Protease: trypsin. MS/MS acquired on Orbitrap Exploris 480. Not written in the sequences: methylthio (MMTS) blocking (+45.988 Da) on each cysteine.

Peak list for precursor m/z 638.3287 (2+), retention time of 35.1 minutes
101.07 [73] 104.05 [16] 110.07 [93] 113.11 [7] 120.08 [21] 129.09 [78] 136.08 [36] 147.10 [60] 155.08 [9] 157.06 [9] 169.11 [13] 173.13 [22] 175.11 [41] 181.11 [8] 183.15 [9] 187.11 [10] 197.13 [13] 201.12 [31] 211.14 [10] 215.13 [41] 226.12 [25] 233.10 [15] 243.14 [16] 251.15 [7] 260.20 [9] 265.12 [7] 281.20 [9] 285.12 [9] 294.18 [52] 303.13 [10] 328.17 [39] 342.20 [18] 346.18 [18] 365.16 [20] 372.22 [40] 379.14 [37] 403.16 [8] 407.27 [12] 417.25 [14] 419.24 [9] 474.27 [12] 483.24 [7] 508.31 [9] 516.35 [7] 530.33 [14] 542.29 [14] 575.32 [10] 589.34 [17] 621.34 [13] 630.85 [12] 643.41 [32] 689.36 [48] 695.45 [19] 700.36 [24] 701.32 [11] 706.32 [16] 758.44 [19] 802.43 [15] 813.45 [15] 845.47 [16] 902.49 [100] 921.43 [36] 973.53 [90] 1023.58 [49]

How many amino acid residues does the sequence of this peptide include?
Number of residues: 12.

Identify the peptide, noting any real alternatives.
SSQAGSDILLER
Match probability: 99%

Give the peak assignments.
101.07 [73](imm Q) 104.05 [16](?) 110.07 [93](?) 113.11 [7](?) 120.08 [21](?) 129.09 [78](?) 136.08 [36](?) 147.10 [60](?) 155.08 [9](?) 157.06 [9](b2-H2O) 169.11 [13](?) 173.13 [22](?) 175.11 [41](?) 181.11 [8](?) 183.15 [9](?) 187.11 [10](?) 197.13 [13](?) 201.12 [31](?) 211.14 [10](?) 215.13 [41](?) 226.12 [25](?) 233.10 [15](?) 243.14 [16](?) 251.15 [7](?) 260.20 [9](?) 265.12 [7](?) 281.20 [9](?) 285.12 [9](b3-H2O) 294.18 [52](?) 303.13 [10](b3) 328.17 [39](?) 342.20 [18](int DIL) 346.18 [18](?) 365.16 [20](?) 372.22 [40](?) 379.14 [37](?) 403.16 [8](?) 407.27 [12](?) 417.25 [14](y3) 419.24 [9](?) 474.27 [12](?) 483.24 [7](?) 508.31 [9](?) 516.35 [7](?) 530.33 [14](y4) 542.29 [14](y10-H2O++) 575.32 [10](?) 589.34 [17](?) 621.34 [13](?) 630.85 [12](?) 643.41 [32](y5) 689.36 [48](?) 695.45 [19](?) 700.36 [24](?) 701.32 [11](?) 706.32 [16](?) 758.44 [19](y6) 802.43 [15](?) 813.45 [15](?) 845.47 [16](y7) 902.49 [100](y8) 921.43 [36](?) 973.53 [90](y9) 1023.58 [49](?)